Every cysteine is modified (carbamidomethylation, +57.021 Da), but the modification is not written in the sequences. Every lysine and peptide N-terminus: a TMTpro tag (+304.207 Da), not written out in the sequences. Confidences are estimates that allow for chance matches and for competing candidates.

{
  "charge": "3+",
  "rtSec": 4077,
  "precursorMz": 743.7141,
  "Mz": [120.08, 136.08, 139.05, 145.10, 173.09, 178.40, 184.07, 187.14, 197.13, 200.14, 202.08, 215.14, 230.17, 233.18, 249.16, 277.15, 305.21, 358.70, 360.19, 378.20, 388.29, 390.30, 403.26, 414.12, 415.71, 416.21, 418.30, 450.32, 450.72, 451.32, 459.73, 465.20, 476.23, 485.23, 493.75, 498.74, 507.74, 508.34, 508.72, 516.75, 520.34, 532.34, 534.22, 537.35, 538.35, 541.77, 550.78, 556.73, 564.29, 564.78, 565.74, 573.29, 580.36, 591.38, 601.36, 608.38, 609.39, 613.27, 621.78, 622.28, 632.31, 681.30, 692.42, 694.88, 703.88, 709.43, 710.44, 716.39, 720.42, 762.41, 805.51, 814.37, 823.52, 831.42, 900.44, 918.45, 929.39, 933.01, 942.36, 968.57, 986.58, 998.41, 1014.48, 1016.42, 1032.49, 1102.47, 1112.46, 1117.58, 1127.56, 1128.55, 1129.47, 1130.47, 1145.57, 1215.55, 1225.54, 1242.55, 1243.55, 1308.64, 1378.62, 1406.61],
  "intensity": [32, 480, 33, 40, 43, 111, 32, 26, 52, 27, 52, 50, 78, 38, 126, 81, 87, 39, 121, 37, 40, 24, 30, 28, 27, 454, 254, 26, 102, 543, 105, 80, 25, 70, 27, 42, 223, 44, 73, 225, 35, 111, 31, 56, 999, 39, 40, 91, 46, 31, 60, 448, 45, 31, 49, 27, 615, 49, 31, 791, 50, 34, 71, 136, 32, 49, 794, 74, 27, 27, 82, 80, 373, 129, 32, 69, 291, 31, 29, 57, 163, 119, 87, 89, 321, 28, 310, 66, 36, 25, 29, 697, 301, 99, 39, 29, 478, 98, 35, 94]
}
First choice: INS[Phospho]DDSNLYLTASK [0.99]
Monoisotopic mass: 2228.1223 Da | Precursor error: -0.8 ppm | Bond coverage: 12 of 13 | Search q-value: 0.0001 | Neutral mass: 2228.120 Da
Matched peaks:
* 136.08 = imm. Y
* 145.10 = internal TA-CO
* 173.09 = internal TA
* 184.07 = internal SN-H2O
* 187.14 = internal LT-CO
* 197.13 = internal LT-H2O
* 202.08 = internal SN
* 215.14 = internal LT
* 249.16 = internal LY-CO
* 277.15 = internal LY
* 305.21 = intact tag
* 360.19 = internal YLT-H2O
* 378.20 = internal YLT
* 390.30 = a(1)
* 403.26 = y(5)-H2O(2+)
* 418.30 = b(1)
* 451.32 = y(1)
* 520.34 = y(2)-H2O
* 532.34 = b(2)
* 538.35 = y(2)
* 591.38 = y(3)-H2O
* 601.36 = b(3)-H3PO4
* 609.39 = y(3)
* 692.42 = y(4)-H2O
* 710.44 = y(4)
* 716.39 = b(4)-H3PO4
* 805.51 = y(5)-H2O
* 814.37 = b(4)
* 823.52 = y(5)
* 831.42 = b(5)-H3PO4
* 918.45 = b(6)-H3PO4
* 929.39 = b(5)
* 968.57 = y(6)-H2O
* 986.58 = y(6)
* 998.41 = b(6)-H2O
* 1016.42 = b(6)
* 1032.49 = b(7)-H3PO4
* 1102.47 = a(7)
* 1112.46 = b(7)-H2O
* 1130.47 = b(7)
* 1145.57 = b(8)-H3PO4
* 1215.55 = a(8)
* 1225.54 = b(8)-H2O
* 1243.55 = b(8)
* 1308.64 = b(9)-H3PO4
* 1378.62 = a(9)
* 1406.61 = b(9)

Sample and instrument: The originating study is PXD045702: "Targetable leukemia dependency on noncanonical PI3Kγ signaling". The sample derives from Homo sapiens. Conditions of this sample: extract: phosphopeptide enrichment (Fe-NTA). Proteolysis was carried out with trypsin. Instrument: Orbitrap Fusion Lumos (fragmentation by HCD).